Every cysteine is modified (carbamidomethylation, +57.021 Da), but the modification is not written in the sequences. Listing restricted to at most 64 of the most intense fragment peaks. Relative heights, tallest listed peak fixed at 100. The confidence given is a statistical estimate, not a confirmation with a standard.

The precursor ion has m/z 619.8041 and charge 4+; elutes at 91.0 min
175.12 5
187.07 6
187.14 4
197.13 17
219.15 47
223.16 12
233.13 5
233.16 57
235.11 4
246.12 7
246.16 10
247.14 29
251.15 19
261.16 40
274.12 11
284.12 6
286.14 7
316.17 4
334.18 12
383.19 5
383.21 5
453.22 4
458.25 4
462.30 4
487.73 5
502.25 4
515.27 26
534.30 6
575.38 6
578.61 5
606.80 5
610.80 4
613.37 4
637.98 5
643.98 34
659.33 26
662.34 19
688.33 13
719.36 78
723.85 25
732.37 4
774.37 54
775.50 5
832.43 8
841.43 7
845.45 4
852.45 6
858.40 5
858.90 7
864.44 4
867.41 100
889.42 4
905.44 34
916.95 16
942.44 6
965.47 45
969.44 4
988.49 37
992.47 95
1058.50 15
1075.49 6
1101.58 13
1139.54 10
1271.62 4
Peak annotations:
175.12 y1
246.16 y2
659.33 y5
942.44 y8
606.80 y10^2
688.33 y11^2
723.85 y12^2
774.37 y13^2
867.41 y14^2
578.61 y14^3
916.95 y15^2
965.47 y16^2
643.98 y16^3
1058.50 y18^2
261.16 b2
858.40 y14-H2O^2
858.90 y14-NH3^2
233.16 a2
187.07 internal GE
197.13 internal PV
219.15 internal FV-CO
235.11 internal AY
247.14 internal FV
284.12 internal GEP
286.14 internal VGE
383.19 internal VGEP
383.21 internal PVW
First choice: LFVGEPVWTAYNRPADHFEAR isolated at M+1, 0.90
Mods: none; Theoretical neutral mass: 2474.2131 Da; Bond coverage: 13 of 20; Species: Homo sapiens; Neutral mass: 2475.187 Da (M+1 peak); Residues whose order the peaks leave open: L1-F2, G4-E5, N12-R13, P14-D16, H17-E19

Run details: Organism(s): Homo sapiens. The sample: strain: A549; material: cells; treatment: TNF-alpha; extract: diGly ubiquitin remnant enrichment, SCX fractionation; method: SILAC labelling; fraction: 3. The peptides come from proteins digested with trypsin. The experiment used HCD for fragmentation.